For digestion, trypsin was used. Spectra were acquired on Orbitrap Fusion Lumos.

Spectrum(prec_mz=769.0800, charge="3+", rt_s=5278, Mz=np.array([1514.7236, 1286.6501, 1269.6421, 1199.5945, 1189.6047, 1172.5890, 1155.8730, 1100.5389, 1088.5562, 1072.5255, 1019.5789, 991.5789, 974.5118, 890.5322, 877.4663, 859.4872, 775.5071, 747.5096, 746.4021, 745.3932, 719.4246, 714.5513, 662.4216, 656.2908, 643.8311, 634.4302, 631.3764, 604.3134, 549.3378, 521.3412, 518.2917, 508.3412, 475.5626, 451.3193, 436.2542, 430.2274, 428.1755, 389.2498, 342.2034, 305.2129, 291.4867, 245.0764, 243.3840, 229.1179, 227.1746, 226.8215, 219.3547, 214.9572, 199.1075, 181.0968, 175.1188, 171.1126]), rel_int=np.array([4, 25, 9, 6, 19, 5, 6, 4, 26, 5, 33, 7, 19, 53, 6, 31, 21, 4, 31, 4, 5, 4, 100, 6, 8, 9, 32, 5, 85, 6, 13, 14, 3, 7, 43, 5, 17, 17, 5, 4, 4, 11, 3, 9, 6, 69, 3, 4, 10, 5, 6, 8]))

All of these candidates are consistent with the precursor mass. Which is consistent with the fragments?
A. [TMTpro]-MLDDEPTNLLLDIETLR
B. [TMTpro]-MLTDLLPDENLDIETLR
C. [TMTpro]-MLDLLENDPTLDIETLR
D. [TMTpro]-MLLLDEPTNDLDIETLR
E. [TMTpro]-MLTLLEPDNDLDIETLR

D, sequence [TMTpro]-MLLLDEPTNDLDIETLR. Ion matches (b and y): 8 for A, 9 for B, 12 for C, 17 for D and 10 for E.

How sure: secure
Assignments: 171.1126: internal-PT-CO, 175.1188: y1, 181.0968: internal-PT-H2O, 199.1075: internal-PT, 227.1746: internal-LL, 229.1179: internal-LD, 245.0764: internal-DE, 305.2129: whole tag, 342.2034: internal-LLD, 389.2498: y3, 428.1755: internal-PTND, 436.2542: b1, 518.2917: y4, 521.3412: a2, 549.3378: b2, 631.3764: y5, 634.4302: a3, 643.8311: y11++, 656.2908: internal-PTNDLD, 662.4216: b3, 746.4021: y6, 747.5096: a4, 775.5071: b4, 859.4872: y7, 890.5322: b5, 974.5118: y8, 991.5789: a6, 1019.5789: b6, 1088.5562: y9, 1189.6047: y10, 1286.6501: y11